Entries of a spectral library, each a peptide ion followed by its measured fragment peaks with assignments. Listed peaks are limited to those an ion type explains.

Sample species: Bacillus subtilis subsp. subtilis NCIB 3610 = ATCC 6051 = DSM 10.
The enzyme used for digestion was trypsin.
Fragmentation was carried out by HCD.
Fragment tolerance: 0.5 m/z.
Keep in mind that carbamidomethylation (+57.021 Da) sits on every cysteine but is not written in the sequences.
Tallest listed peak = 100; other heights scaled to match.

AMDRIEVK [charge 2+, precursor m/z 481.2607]
228.1; 21 y2-H2O
246.3; 40 y2
380.1; 16 y6(2+)
474.2; 19 b4
716.2; 100 b6
717.2; 38 b6 iso1
759.4; 16 y6
815.3; 32 b7
Conf.: 0.98

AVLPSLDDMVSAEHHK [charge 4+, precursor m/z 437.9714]
266.2; 17 b3-H2O or y2-H2O
284.2; 62 b3 or y2
354.6; 34 y6(2+)
404.4; 42 y7(2+)
421.2; 24 y3
450.2; 15 b5-H2O
468.2; 17 b5
469.8; 28 y8(2+)
527.3; 19 y9(2+)
584.9; 46 y10(2+)
621.2; 25 y5
641.3; 12 y11(2+)
708.2; 100 y6
709.3; 29 y6 iso1
807.3; 29 y7
Conf.: 0.99